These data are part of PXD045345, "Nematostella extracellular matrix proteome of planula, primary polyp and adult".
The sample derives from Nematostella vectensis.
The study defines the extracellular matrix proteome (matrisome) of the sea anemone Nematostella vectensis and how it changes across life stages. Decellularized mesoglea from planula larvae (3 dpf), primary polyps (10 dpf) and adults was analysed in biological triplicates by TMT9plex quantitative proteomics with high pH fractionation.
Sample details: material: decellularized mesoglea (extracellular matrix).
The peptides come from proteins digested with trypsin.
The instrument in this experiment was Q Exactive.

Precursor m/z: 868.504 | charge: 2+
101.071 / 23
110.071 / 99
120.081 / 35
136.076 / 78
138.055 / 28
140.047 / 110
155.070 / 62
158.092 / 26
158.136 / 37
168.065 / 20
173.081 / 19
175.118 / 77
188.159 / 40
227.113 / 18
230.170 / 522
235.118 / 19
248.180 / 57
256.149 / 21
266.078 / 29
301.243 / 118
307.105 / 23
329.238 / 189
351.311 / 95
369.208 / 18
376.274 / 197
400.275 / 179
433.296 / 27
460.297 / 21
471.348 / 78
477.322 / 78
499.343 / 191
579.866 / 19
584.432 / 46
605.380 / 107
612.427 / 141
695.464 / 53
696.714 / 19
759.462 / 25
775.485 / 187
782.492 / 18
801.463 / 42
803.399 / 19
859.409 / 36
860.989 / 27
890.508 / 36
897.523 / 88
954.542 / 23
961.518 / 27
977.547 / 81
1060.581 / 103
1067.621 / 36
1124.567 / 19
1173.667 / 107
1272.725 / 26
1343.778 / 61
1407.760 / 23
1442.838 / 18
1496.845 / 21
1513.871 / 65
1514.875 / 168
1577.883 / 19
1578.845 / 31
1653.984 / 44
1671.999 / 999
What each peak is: 376.274 [y1], 477.322 [y2], 605.380 [y3], 775.485 [y5], 890.508 [y6], 977.547 [y7], 1407.760 [y11], 329.238 [b1], 400.275 [b2], 499.343 [b3], 612.427 [b4], 759.462 [b5], 961.518 [b7], 460.297 [y2-NH3], 1060.581 [y8-CH4SO], 1173.667 [y9-CH4SO], 1272.725 [y10-CH4SO], 1343.778 [y11-CH4SO], 695.464 [b5-CH4SO], 782.492 [b6-CH4SO], 897.523 [b7-CH4SO], 954.542 [b8-CH4SO], 1067.621 [b9-CH4SO], 301.243 [a1], 471.348 [a3], 584.432 [a4], 101.071 [immonium Q], 230.170 [intact tag]
Potential peptides:
1) [+229.1629]-VAVLM[+15.9949]SDGIQTK[+229.1629]	99%
Modified residues: a TMT 6/10/11-plex tag on the N-terminus, oxidation on M5 and a TMT 6/10/11-plex tag on K12
Formula: C70[13C]8H136N16[15N]2O23S
Explained intensity: 53%
Bonds covered: 10 of 11
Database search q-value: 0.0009
Measured neutral mass: 1734.993 Da
Residues whose order the peaks leave open: G8-I9